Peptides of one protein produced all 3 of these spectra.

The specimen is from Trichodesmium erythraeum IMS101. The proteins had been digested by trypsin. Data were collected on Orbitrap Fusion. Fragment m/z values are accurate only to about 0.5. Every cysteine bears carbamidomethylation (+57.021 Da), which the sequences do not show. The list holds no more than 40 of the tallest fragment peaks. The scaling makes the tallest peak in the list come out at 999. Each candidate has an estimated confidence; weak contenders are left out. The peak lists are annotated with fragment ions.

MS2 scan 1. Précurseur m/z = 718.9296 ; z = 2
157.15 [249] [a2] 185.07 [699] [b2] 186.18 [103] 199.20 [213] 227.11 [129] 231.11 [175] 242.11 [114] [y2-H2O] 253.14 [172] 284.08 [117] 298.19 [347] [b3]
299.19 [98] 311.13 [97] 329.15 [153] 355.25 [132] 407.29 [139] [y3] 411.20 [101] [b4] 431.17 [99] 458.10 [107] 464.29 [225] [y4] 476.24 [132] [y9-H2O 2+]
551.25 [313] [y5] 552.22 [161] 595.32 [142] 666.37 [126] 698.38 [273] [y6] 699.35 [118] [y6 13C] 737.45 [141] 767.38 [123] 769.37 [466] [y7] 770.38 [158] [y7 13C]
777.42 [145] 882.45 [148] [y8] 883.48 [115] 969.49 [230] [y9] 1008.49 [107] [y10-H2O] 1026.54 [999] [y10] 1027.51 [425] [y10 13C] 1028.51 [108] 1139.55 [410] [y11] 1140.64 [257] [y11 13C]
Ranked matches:
1. IAILGSLAFSGFIK, high

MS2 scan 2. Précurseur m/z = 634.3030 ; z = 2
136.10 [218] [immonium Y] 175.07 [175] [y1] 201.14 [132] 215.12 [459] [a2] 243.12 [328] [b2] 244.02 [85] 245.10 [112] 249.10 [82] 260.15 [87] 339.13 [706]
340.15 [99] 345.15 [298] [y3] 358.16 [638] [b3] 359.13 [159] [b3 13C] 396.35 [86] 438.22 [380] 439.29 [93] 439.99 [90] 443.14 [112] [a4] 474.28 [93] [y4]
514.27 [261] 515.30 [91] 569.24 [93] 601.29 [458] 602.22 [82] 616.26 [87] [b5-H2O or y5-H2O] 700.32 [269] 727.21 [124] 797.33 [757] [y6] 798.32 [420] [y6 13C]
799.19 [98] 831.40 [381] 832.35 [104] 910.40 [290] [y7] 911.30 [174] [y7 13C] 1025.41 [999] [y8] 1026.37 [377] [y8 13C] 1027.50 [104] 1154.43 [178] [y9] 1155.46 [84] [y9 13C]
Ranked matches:
1. LEDIYCEGIR, high

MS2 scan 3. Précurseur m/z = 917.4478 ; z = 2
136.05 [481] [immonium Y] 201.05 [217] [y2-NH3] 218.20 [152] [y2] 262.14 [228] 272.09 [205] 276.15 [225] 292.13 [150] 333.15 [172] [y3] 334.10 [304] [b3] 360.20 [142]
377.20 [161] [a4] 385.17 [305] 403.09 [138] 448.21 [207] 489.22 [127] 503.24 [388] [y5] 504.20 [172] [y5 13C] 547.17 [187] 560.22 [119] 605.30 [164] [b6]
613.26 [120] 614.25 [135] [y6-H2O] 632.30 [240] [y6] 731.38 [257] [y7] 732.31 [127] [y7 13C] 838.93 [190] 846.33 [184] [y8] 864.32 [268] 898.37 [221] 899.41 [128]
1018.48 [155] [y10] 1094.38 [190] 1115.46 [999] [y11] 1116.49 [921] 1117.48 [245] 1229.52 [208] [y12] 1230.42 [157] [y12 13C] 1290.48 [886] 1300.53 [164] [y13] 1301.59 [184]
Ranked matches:
1. LGYAEANPTADVEGLDAK, high

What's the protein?
Homoserine dehydrogenase (Tery_4567, Q10W31).

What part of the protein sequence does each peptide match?
LGYAEANPTADVEGLDAK (183-200), IAILGSLAFSGFIK (203-216), LEDIYCEGIR (217-226).

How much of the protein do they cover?
They account for 42 of the protein's 434 residues (10%).